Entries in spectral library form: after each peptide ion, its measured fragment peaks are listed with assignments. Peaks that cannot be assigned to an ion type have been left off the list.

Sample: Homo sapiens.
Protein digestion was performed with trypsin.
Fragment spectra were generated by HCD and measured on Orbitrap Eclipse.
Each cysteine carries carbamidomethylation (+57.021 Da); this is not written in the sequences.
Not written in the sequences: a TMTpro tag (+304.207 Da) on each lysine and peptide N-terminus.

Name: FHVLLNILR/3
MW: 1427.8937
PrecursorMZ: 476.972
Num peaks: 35
110.071 81 immonium H
120.081 3 immonium F
158.092 5 y1-NH3
175.118 21 y1
185.164 4 internal-VL-CO
199.180 8 internal-LL-CO
200.139 11 internal-LN-CO
209.139 3 internal-HV-CO
213.159 3 internal-VL
227.175 9 internal-LL
228.134 19 internal-LN
237.134 3 internal-HV
271.176 11 y2-NH3
288.203 3 y2
295.174 25 b2²⁺
305.214 12 cleaved tag
341.218 19 internal-LLN
344.709 5 b3²⁺
384.260 2 y3-NH3
401.286 4 y3
424.288 32 a1
440.286 3 internal-VLLN
452.282 100 b1
454.301 2 internal-LLNI
498.302 6 y4-NH3
515.329 13 y4
561.346 14 a2
589.341 42 b2
611.387 3 y5-NH3
628.413 32 y5
688.407 2 b3
724.470 2 y6-NH3
741.497 36 y6
840.565 12 y7
977.622 2 y8
Match confidence: confident